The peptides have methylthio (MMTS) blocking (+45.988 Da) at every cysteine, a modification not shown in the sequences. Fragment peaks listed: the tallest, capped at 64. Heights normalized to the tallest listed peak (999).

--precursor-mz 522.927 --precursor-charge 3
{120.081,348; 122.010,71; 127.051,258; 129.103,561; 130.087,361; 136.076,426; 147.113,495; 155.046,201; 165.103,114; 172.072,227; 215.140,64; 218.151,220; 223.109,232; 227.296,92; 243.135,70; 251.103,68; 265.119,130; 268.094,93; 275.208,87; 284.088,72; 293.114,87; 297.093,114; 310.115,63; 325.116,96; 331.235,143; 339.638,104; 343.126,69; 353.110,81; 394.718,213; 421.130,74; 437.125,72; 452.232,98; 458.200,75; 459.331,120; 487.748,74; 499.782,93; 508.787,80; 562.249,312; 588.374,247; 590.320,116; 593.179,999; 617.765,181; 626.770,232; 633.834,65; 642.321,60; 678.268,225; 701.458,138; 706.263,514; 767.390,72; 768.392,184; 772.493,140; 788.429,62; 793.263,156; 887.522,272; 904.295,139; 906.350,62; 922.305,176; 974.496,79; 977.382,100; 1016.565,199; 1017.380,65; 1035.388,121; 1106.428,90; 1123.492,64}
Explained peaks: 129.103: y1-H2O, 130.087: y1-NH3, 136.076: immonium Y, 147.113: y1, 155.046: b2-NH3, 172.072: b2, 275.208: y2, 284.088: b3-NH3, 459.331: y4, 499.782: y9-H2O++, 508.787: y9++, 588.374: y5, 590.320: y10++, 633.834: y11++, 701.458: y6, 772.493: y7, 887.522: y8, 1016.565: y9
Hits:
- GNESYEDAIEALKK | near certain, 99%
Modified residues: none; Chemical formula: C67H107N17O26; Matched intensity: 36%; Observed mass: 1565.759 Da; Order not shown by the fragments: G1-N2, A11-L12

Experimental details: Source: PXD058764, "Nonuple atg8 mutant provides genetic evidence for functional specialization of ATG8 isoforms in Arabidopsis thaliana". In terms of species, the sample is from Arabidopsis thaliana. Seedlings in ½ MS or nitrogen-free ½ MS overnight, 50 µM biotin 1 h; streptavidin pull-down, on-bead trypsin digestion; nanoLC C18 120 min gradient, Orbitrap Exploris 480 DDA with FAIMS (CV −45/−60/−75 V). Sample details: strain: Col-0; material: seedlings, 7-day-old; extract: streptavidin pull-down of biotinylated proteins, on-bead trypsin digest. The digestion used trypsin. Recorded with HCD fragmentation (instrument: Orbitrap Exploris 480).